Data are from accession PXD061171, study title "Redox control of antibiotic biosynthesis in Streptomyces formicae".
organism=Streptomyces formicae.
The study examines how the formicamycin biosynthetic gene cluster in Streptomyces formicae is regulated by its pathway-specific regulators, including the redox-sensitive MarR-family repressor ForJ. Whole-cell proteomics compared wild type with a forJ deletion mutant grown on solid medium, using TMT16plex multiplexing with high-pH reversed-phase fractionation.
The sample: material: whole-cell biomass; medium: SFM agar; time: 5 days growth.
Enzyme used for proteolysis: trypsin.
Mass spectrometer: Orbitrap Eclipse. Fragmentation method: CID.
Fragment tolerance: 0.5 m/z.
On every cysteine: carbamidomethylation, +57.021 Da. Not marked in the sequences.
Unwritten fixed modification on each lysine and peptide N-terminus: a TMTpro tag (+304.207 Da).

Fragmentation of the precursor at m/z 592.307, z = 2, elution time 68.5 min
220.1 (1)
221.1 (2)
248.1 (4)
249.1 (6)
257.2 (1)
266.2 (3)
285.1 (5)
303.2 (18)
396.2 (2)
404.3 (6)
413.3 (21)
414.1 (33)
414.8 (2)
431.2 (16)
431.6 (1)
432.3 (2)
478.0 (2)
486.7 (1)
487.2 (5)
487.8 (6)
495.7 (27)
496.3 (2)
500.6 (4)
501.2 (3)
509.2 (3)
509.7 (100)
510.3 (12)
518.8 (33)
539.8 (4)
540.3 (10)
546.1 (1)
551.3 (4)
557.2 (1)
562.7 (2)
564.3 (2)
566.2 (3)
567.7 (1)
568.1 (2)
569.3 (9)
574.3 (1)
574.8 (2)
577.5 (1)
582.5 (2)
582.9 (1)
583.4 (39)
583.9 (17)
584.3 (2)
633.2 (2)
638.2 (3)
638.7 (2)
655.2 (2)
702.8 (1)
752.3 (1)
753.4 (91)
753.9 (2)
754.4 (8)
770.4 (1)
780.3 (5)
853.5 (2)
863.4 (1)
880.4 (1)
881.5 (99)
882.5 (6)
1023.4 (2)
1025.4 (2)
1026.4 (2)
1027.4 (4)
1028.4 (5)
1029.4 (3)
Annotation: 303.2 = y2; 431.2 = y3; 780.3 = y6; 404.3 = b1; 551.3 = b2; 638.2 = b3; 753.4 = b4; 881.5 = b5; 509.7 = b6^2+; 285.1 = y2-H2O; 413.3 = y3-H2O; 414.1 = y3-NH3; 853.5 = a5; 583.4 = prec-H2O^2+; 882.5 = b5 iso1
Suggested sequence: VFSDQHF, 0.99
PTMs: only the fixed ones | Formula: C49[13C]7H79N11[15N]2O15 | Calculated monoisotopic mass: 1182.5994 Da | Explained intensity: 67% | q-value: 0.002 | Protein: Tellurium resistance protein TerD (KY5_3687, A0A291QB67) | Organism: Streptomyces formicae | Neutral mass: 1182.599 Da | Residues the ladder does not order: none